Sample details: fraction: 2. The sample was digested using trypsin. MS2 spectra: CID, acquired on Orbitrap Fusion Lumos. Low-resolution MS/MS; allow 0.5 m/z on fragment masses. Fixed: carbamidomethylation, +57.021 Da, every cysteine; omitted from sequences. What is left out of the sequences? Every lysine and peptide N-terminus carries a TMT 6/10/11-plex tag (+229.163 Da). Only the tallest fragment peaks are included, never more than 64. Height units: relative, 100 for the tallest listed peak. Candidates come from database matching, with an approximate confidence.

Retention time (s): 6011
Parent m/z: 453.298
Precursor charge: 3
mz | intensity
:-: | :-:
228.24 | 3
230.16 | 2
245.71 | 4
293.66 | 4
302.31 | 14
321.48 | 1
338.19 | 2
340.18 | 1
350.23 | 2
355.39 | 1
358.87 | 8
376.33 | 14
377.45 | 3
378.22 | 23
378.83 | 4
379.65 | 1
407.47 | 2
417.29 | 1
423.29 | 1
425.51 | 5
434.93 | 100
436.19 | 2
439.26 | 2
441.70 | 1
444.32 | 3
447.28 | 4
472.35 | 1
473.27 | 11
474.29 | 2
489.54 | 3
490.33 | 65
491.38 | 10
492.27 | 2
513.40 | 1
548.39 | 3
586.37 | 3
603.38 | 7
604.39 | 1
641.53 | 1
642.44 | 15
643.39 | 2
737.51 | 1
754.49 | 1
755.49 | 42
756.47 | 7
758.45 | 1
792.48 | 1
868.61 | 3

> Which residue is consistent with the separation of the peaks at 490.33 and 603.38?
They sit 113.05 apart, and that matches leucine or isoleucine (L/I) (residue mass 113.08).

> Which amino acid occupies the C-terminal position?
K = lysine.

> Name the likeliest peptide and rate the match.
LAVEILNK (99%)

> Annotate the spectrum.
[(245.71, "y2^2+"), (302.31, "y3^2+"), (358.87, "y4^2+"), (376.33, "y1"), (377.45, "y1 iso1"), (378.22, "b5^2+"), (434.93, "b6^2+"), (473.27, "y2-17 or y6^2+"), (490.33, "y2"), (491.38, "y2 iso1"), (586.37, "y3-17"), (603.38, "y3"), (604.39, "y3 iso1"), (642.44, "b4"), (643.39, "b4 iso1"), (755.49, "b5"), (756.47, "b5 iso1"), (868.61, "b6")]

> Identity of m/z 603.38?
m/z 603.38 = y3; the last 3 residues (LNK), charge 1+.

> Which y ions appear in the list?
y1, y2, y3 and y4.

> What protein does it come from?
Interferon-induced, double-stranded RNA-activated protein kinase (EIF2AK2, P19525), residues 70 to 77.